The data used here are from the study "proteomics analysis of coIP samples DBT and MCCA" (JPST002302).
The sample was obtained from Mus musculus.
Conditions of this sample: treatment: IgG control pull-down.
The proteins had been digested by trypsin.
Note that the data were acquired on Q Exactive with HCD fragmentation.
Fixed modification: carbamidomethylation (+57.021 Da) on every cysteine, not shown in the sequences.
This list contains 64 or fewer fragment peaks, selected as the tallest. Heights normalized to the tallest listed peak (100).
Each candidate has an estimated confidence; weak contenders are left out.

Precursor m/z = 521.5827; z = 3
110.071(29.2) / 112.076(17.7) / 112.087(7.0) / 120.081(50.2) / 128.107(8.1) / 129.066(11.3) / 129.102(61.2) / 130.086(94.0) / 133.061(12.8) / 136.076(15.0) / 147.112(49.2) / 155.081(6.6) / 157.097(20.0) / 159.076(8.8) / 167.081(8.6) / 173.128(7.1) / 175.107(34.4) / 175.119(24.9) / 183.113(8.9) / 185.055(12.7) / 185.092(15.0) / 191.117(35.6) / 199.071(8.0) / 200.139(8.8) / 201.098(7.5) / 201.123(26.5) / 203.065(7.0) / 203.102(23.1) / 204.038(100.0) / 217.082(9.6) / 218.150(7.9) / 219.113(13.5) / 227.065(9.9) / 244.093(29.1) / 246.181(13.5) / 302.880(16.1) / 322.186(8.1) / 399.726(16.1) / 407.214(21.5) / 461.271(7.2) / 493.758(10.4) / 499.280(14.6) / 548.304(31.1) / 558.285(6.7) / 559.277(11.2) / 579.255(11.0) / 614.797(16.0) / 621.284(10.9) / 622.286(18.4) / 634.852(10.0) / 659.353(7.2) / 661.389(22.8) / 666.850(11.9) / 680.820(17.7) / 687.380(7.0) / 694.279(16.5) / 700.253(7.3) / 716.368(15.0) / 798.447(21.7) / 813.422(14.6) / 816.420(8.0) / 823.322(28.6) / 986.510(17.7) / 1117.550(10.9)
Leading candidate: TTDQMGMHISSQVK (secure)
Formula: C63H107N19O23S2 | Intensity explained: 41% | Cleavages seen: 9 of 13 | From protein: Titin (Ttn, A2ASS6) | Position in protein: 780-793 | Observed mass: 1561.726 Da | Residues whose order the peaks leave open: D3-Q4, G6-M7, S11-Q12
Assignments:
imm. H	110.071
y1-H2O	129.102
y1-NH3	130.086
y1	147.112
a2	175.107
b2-H2O	185.092
b2	203.102
y2	246.181
y7++	399.726
y4	461.271
y9++	493.758
y5	548.304
y10++	559.277
y11-NH3++	614.797
y6	661.389
y12++	680.820
y7	798.447
y9	986.510
y10	1117.550